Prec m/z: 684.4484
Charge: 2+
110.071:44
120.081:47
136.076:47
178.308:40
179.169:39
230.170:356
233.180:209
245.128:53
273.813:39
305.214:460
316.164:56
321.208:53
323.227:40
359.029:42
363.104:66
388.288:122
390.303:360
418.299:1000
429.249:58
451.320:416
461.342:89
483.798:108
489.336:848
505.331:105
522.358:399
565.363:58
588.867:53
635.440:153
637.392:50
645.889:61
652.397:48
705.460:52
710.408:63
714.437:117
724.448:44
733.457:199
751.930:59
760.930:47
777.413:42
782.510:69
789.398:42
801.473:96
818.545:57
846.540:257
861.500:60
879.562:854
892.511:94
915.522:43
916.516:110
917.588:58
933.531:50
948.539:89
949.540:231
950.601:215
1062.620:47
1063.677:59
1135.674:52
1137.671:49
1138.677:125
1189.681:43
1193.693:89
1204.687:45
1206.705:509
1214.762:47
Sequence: [TMTpro]-IAPFIAK[TMTpro]
Reliability: 0.65
Other contenders: [TMTpro]-LAPFIAK[TMTpro], 0.35
The I/L forms fit the peaks equally well.
Precursor neutral mass: 1366.882 Da
Interpreted peaks (top candidate): 418.299 = b(1)+; 879.562 = y(5)+; 489.336 = b(2)+; 305.214 = intact tag; 451.320 = y(1)+; 522.358 = y(2)+; 390.303 = a(1)+; 846.540 = b(5)+; 950.601 = y(6)+; 733.457 = b(4)+; 635.440 = y(3)+; 505.331 = y(2)-NH3+; 461.342 = a(2)+; 782.510 = y(4)+; 429.249 = internal APFI; 818.545 = a(5)+; 316.164 = internal APF; 245.128 = internal PF; 705.460 = a(4)+; 120.081 = imm F

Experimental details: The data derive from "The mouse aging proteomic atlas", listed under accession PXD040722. The material is from Mus musculus. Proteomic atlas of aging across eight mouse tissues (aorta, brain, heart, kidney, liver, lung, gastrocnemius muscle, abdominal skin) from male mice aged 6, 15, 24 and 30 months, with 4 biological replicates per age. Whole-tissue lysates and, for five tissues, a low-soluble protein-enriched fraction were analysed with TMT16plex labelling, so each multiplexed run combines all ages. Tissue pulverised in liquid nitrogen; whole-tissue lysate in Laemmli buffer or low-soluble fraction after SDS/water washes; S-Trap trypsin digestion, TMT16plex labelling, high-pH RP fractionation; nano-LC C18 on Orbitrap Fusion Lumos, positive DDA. Recorded for this sample: strain: C57BL/6J; genotype: wild type; mixed in run: ages 6, 15, 24 and 30 months. Digestion protease: trypsin. Note that the instrument was Orbitrap Fusion Lumos.